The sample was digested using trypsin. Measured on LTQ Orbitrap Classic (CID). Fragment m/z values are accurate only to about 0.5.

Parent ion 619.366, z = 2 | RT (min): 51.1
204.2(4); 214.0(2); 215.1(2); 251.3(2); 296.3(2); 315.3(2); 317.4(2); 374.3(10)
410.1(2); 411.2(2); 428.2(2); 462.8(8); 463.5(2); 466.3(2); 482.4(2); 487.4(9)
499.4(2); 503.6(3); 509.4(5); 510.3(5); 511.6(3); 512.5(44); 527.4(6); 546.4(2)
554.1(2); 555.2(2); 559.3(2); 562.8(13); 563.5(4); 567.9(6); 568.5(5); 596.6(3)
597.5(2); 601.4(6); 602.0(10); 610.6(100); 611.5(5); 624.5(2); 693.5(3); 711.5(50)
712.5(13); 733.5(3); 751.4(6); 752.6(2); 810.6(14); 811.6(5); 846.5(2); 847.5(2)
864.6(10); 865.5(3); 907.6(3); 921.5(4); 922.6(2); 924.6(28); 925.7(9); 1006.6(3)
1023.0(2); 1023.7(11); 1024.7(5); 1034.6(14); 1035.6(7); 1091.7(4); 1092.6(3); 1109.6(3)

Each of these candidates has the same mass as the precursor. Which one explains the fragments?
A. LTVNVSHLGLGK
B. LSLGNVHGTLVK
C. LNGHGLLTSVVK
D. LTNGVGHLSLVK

Chosen: A (LTVNVSHLGLGK).

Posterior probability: 99%
Labelled peaks:
* 204.2 = y2+
* 296.3 = b3-H2O+
* 317.4 = y3+
* 374.3 = y4+
* 428.2 = b4+
* 462.8 = y9++
* 487.4 = y5+
* 499.4 = a5+
* 509.4 = b5-H2O+
* 510.3 = b5-NH3+
* 512.5 = y10++
* 527.4 = b5+
* 562.8 = y11++
* 596.6 = b6-H2O+
* 610.6 = precursor-H2O++
* 693.5 = y7-H2O+
* 711.5 = y7+
* 712.5 = y7+ 13C
* 733.5 = b7-H2O+
* 751.4 = b7+
* 752.6 = b7+ 13C
* 810.6 = y8+
* 811.6 = y8+ 13C
* 846.5 = b8-H2O+
* 864.6 = b8+
* 865.5 = b8+ 13C
* 907.6 = y9-NH3+
* 921.5 = b9+
* 922.6 = b9+ 13C
* 924.6 = y9+
* 925.7 = y9+ 13C
* 1023.7 = y10+
* 1024.7 = y10+ 13C
* 1034.6 = b10+
* 1035.6 = b10+ 13C
* 1091.7 = b11+
* 1092.6 = b11+ 13C